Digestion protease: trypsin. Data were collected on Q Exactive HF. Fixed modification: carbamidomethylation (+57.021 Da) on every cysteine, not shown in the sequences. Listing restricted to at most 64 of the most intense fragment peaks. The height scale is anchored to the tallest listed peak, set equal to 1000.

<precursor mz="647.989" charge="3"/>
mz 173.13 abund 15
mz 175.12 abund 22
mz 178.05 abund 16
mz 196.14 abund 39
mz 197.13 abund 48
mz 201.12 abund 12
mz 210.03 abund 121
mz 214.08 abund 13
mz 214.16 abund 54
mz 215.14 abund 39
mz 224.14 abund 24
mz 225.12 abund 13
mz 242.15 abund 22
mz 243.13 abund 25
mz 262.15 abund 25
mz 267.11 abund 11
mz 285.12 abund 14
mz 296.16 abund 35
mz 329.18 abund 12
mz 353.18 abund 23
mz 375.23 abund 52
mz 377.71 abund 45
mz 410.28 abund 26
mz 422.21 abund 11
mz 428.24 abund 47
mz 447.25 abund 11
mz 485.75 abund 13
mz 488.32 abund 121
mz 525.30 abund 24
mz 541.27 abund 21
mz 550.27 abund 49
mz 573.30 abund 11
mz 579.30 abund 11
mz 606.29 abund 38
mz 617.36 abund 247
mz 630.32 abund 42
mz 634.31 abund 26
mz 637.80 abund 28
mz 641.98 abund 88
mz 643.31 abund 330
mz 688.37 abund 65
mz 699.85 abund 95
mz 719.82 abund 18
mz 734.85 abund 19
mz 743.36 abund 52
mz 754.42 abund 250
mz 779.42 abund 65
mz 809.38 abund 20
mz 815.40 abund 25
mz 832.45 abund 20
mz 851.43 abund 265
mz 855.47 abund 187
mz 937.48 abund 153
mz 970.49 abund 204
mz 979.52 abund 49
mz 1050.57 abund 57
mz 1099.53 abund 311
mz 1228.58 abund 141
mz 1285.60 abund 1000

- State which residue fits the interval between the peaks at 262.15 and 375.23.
  The peaks are 113.08 apart, matching leucine or isoleucine (L/I) with residue mass 113.08.

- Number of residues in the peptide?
  Length: 18 residues.

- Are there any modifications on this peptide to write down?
  No modifications to list.

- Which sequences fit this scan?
    QLAGSSLGEEDTHEIISR (prob. 99%)

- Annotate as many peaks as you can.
  internal SL-CO (173.13), y1 (175.12), internal SL (201.12), a2 (214.16), internal EI-CO (215.14), b2-H2O (224.14), b2-NH3 (225.12), b2 (242.15), internal EI (243.13), y2 (262.15), internal HE (267.11), b3-NH3 (296.16), internal LAGS (329.18), b4-NH3 (353.18), y3 (375.23), y6 2+ (377.71), y7 2+ (428.24), y8 2+ (485.75), y4 (488.32), y9-H2O 2+ (541.27), y9 2+ (550.27), y5 (617.36), parent-H2O 3+ (641.98), y11 2+ (643.31), y12 2+ (699.85), y13-NH3 2+ (734.85), y13 2+ (743.36), y6 (754.42), y7 (855.47), y8 (970.49), y9 (1099.53), y10 (1228.58), y11 (1285.60)

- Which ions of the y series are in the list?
  y1, y2, y3, y4, y5, y6, y7, y8, y9, y10, y11, y12 and y13.